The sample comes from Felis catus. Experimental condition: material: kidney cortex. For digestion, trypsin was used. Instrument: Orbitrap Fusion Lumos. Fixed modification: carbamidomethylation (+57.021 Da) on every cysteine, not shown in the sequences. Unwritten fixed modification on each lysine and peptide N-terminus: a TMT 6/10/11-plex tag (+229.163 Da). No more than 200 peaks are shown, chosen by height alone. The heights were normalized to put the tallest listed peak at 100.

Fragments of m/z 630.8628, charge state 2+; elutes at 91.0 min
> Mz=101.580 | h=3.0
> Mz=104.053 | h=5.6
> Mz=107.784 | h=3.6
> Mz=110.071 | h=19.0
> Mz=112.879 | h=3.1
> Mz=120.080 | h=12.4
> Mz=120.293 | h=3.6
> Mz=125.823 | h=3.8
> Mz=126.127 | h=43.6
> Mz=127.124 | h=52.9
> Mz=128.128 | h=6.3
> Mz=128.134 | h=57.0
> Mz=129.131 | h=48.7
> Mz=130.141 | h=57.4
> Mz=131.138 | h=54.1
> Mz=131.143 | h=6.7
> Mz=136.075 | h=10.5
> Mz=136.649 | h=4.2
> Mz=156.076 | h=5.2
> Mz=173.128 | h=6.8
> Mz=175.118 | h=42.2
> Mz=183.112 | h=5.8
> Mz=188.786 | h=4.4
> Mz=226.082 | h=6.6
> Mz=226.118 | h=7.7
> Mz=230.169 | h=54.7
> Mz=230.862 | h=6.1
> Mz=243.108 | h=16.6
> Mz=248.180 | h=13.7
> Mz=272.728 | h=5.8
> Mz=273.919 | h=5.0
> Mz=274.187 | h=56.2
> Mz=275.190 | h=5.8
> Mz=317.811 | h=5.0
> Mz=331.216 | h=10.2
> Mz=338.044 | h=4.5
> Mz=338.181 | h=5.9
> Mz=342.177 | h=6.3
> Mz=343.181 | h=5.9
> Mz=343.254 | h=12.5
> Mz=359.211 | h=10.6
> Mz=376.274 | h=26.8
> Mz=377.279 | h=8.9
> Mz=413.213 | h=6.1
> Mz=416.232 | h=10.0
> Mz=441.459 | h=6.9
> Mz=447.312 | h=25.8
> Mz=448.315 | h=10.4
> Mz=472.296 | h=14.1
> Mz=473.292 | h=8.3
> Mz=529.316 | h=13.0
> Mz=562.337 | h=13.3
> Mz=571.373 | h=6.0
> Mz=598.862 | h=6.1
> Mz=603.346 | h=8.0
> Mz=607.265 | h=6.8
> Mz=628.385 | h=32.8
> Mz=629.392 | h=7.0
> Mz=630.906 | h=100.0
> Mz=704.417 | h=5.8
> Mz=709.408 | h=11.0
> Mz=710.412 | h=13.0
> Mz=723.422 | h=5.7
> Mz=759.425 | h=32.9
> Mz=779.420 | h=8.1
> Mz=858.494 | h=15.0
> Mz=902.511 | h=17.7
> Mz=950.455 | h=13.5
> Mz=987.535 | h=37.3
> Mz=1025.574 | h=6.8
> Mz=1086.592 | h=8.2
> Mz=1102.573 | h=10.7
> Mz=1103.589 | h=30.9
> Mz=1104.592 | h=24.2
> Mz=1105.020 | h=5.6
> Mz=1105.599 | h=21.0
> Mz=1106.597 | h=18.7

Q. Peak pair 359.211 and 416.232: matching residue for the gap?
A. A residue mass of 57.021, that of glycine (G), matches the observed gap of 57.021.

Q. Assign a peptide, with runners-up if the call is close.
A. EGLVMVEVR (confident, 99%)

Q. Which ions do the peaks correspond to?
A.
imm M	104.05
reporter	126.13
reporter	127.12
reporter	128.13
reporter	128.13
reporter	129.13
reporter	130.14
reporter	131.14
reporter	131.14
y1	175.12
whole tag	230.17
y2	274.19
y2+i	275.19
a1	331.22
b1	359.21
b2	416.23
b3	529.32
b4	628.39
b4+i	629.39
b5	759.43
b6	858.49
y8	902.51
b7	987.54

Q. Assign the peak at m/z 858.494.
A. That's b6 at m/z 858.494, in other words the first 6 residues (EGLVMV), charge 1+.

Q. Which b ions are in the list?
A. b1, b2, b3, b4, b5, b6 and b7.

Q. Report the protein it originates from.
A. Staphylococcal nuclease domain-containing protein (SND1, A0ABI7WSD9), residues 858 to 866.

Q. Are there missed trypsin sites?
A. None were missed.